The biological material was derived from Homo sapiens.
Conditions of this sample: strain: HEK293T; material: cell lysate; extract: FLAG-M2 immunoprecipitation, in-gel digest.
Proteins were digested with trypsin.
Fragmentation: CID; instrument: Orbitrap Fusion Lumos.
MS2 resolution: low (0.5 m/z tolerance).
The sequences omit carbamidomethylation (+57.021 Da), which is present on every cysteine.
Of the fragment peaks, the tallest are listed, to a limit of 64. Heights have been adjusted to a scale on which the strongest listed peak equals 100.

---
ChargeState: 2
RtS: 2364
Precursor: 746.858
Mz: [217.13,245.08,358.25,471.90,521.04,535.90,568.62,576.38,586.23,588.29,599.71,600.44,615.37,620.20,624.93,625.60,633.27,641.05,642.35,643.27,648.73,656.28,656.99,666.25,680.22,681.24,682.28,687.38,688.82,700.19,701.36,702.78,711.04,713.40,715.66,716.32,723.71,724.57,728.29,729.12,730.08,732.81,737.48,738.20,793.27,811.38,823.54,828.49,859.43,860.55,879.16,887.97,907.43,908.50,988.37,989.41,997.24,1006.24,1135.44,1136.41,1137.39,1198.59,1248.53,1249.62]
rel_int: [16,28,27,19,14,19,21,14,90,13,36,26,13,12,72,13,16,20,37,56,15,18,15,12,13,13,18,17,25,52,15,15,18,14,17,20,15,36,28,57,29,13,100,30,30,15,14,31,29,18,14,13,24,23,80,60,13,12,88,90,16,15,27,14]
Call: MLIFCQGGPGHLY, high
Explained intensity: 49%
Bonds covered: 9 of 12
Protein match: NMDA receptor synaptonuclear signaling and neuronal migration factor (NSMF, Q6X4W1)
Precursor neutral mass: 1491.701 Da
Peptide ends: one end was not made by the enzyme
What each peak is: a_2 217.13, b_2 245.08, b_3 358.25, y_5 586.23, b_11++ 599.71, y_11++ 624.93, y_6 643.27, b_12++ 656.28, y_7 700.19, y_7 isotope 701.36, parent-H2O++ 737.48, b_6 793.27, y_8 828.49, b_8 907.43, y_9 988.37, y_9 isotope 989.41, y_10 1135.44, b_11 1198.59, y_11 1248.53, y_11 isotope 1249.62